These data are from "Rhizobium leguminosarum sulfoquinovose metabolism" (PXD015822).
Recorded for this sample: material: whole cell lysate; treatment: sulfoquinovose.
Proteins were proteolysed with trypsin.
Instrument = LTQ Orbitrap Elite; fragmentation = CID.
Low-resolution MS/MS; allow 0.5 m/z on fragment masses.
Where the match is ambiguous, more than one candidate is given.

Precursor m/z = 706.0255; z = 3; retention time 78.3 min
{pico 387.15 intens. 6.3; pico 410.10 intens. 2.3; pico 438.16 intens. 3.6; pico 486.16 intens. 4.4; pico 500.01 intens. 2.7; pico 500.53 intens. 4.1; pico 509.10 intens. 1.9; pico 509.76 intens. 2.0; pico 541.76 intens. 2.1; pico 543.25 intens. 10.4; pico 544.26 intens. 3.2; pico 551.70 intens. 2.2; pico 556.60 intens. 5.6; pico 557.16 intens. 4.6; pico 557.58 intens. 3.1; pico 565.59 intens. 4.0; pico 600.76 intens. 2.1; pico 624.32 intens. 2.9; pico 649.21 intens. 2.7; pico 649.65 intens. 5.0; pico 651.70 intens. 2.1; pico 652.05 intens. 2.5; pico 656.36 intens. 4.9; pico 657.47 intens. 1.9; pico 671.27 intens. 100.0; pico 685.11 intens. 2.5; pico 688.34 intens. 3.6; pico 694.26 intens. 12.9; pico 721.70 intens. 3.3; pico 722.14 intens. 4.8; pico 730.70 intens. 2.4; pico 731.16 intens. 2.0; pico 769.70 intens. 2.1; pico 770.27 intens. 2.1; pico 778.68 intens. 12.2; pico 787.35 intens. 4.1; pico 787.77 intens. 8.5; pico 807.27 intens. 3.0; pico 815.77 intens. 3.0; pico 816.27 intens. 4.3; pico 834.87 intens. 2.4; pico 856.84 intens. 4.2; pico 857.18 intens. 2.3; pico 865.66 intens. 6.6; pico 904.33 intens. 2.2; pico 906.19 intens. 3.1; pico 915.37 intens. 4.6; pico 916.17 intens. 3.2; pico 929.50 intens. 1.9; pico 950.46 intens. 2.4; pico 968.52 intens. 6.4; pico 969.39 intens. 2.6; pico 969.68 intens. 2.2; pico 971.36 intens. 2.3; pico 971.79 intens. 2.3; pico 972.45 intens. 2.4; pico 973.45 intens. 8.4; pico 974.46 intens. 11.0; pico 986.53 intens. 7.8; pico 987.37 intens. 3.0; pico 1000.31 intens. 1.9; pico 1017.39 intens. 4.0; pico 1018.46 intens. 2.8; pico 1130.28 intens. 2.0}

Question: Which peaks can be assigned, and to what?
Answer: 671.27 -> b13-H2O++; 778.68 -> b15-H2O++ or b15-NH3++; 543.25 -> y5; 787.77 -> b15++; 986.53 -> y10; 387.15 -> y3; 656.36 -> y6; 486.16 -> y4; 1017.39 -> b9; 544.26 -> y5 M+1; 815.77 -> b16++; 987.37 -> y10 M+1; 1018.46 -> b9 M+1; 971.36 -> b19++; 651.70 -> b12++; 600.76 -> y12++; 929.50 -> y9; 657.47 -> y6 M+1

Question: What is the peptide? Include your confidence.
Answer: DLHGESYNTLGDGTLGVVLR
Confidence in the match: 0.99

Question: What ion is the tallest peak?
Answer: m/z 671.27 is b13-H2O++: the first 13 residues (DLHGESYNTLGDG), charge 2+ after loss of water.

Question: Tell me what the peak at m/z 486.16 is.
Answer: The m/z 486.16 peak is y4, meaning the last 4 residues (VVLR), charge 1+.